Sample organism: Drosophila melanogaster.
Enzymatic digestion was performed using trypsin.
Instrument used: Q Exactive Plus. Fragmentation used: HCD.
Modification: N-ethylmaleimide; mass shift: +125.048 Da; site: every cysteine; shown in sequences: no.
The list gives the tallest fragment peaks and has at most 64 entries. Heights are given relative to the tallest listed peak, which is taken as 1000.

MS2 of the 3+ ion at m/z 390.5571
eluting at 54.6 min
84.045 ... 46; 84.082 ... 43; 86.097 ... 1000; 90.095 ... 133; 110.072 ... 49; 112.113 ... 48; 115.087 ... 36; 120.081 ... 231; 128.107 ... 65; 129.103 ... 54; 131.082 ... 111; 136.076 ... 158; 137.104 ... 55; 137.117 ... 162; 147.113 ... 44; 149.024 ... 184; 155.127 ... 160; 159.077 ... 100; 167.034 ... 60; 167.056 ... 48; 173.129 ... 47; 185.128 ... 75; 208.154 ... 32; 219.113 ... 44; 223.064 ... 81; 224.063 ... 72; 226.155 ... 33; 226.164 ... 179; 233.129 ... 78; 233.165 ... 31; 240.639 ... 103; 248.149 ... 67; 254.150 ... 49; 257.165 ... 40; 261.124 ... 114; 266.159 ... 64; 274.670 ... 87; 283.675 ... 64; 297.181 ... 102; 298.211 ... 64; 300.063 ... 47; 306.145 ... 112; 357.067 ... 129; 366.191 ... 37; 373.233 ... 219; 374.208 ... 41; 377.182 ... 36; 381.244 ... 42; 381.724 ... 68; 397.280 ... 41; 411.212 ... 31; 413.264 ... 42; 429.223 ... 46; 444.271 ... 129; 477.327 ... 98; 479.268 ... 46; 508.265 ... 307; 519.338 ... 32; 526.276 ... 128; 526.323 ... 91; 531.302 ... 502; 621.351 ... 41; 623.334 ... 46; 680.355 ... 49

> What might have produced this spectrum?
1. EK(+8)PYISAFAK(+8) | confident, 98%

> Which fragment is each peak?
{"84.045": "imm(E-18)", "86.097": "imm(L/I)", "120.081": "imm(F)", "131.082": "internal-SA-28", "136.076": "imm(Y)", "137.117": "y1-18", "155.127": "y1", "159.077": "internal-SA", "208.154": "y2-18", "219.113": "internal-AF", "226.164": "y2", "233.129": "internal-PY-28", "248.149": "b2-18", "261.124": "internal-PY", "266.159": "b2", "306.145": "internal-SAF", "373.233": "y3", "374.208": "internal-PYI", "377.182": "internal-SAFA", "444.271": "y4", "526.276": "b4", "531.302": "y5", "621.351": "b5-18"}

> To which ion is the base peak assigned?
The ion at m/z 86.097 is imm(L/I), corresponding to the immonium ion of leucine or isoleucine.